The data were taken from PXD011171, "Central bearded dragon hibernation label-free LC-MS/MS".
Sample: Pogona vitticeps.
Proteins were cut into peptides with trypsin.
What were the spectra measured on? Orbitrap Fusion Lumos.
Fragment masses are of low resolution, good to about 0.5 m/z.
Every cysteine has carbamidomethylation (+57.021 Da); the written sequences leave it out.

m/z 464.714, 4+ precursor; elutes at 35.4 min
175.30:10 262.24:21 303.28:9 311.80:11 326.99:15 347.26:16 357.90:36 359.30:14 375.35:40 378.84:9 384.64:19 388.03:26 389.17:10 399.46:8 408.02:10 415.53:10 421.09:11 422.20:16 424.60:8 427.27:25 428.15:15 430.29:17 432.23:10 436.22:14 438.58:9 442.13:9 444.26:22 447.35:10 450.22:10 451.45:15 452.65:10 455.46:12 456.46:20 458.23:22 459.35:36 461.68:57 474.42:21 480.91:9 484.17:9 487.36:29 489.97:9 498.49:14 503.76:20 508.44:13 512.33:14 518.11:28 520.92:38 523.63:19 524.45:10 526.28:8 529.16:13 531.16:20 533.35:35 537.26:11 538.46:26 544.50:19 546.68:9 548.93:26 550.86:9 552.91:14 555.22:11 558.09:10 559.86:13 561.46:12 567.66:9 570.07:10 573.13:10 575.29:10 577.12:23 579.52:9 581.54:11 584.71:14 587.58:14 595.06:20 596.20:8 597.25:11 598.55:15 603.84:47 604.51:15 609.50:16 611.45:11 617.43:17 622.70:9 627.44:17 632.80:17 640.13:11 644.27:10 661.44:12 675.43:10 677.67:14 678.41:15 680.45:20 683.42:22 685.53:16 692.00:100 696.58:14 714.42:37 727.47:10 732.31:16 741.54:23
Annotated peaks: [(175.30, "y1"), (262.24, "y2"), (375.35, "y3"), (474.42, "y4"), (603.84, "y10(2+)"), (685.53, "y11(2+)"), (359.30, "b3"), (487.36, "b4"), (627.44, "b10(2+)"), (692.00, "b11(2+)"), (461.68, "b11(3+)"), (741.54, "b12(2+)"), (459.35, "a4")]
Call: SRDQYCDRDGEVISR, almost certain, 99%
Mods: only the fixed ones
Chemical formula: C73H118N26O29S
Explained intensity: 25%
Bond coverage: 8 of 14
Protein: Voltage-dependent L-type calcium channel subunit beta-2 (CACNB2, A0A6J0VCQ7)
Position in protein: 623-637
Residues the ladder does not order: S1-D3, C6-G10